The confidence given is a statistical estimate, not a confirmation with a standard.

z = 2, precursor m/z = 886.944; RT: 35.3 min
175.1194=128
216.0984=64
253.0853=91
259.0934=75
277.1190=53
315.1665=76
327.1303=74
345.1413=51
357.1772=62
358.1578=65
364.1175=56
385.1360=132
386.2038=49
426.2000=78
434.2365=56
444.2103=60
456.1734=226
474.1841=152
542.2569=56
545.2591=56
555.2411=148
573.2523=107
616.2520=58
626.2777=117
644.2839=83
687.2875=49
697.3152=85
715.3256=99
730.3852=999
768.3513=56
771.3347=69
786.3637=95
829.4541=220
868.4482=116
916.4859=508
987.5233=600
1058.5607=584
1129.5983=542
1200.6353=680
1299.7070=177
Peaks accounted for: 175.1194 y1 +R | 434.2365 y4 +STA | 730.3852 y7 +PAQ | 829.4541 y8 +V | 916.4859 y9 +S | 987.5233 y10 +A | 1058.5607 y11 +A | 1129.5983 y12 +A | 1200.6353 y13 +A | 1299.7070 y14 +V | 259.0934 b2 +EE | 474.1841 b5 +SGA | 573.2523 b6 +V | 644.2839 b7 +A | 715.3256 b8 +A | 786.3637 b9 +A | 385.1360 b4-H2O | 456.1734 b5-H2O | 555.2411 b6-H2O | 626.2777 b7-H2O | 697.3152 b8-H2O | 768.3513 b9-H2O | 545.2591 a6 | 216.0984 int(QS) | 315.1665 int(SGAV) | 345.1413 int(ESGA)
Proposed peptide: EESGAVAAAASVPAQSTAR - almost certain, 99%
Mods: none; Molecular formula: C72H121N23O29; Calculated monoisotopic mass: 1771.8701 Da; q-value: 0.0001; From protein: Apoptosis-associated speck-like protein containing a CARD (Pycard, Q9EPB4); Position in protein: 90-108; Precursor neutral mass: 1771.873 Da

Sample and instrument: Sample species: Mus musculus. Sample details: strain: T. gondii ME49 expressing GFP and luciferase; material: bone marrow-derived dendritic cells; treatment: Toxoplasma gondii infection; time: 2 h post-infection. Protease: trypsin. Acquisition: HCD on Q Exactive HF.